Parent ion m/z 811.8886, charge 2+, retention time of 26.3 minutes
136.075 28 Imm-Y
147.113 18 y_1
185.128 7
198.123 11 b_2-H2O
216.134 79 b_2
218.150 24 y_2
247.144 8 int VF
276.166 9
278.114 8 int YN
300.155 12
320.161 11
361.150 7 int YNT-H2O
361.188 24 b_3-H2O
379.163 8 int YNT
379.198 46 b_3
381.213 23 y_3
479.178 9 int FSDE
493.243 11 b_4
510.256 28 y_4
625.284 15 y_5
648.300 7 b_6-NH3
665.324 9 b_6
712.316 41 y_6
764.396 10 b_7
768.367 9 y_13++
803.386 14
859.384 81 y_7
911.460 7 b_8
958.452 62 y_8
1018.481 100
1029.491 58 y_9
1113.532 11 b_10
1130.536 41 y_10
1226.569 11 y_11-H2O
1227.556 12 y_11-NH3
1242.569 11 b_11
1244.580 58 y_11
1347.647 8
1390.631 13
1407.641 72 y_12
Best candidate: SKYNTAVFSDEYAK
P(correct): 0.99
PTMs: none | Molecular formula: C73H107N17O25 | Monoisotopic mass: 1621.7624 Da | Precursor mass error: +0.2 ppm | Bond coverage: 13 of 13 | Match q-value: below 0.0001

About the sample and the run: Sample source (organism): Flavobacterium johnsoniae UW101. Cells fractionated into membrane, soluble and culture fluid; SDS-PAGE, 12 gel bands excised, in-gel trypsin digestion; label-free LC-MS/MS on Orbitrap Fusion Lumos. Sample details: strain: UW101; extract: SDS-PAGE gel bands, trypsin digest. Cleavage enzyme: trypsin. The instrument used was Orbitrap Fusion Lumos.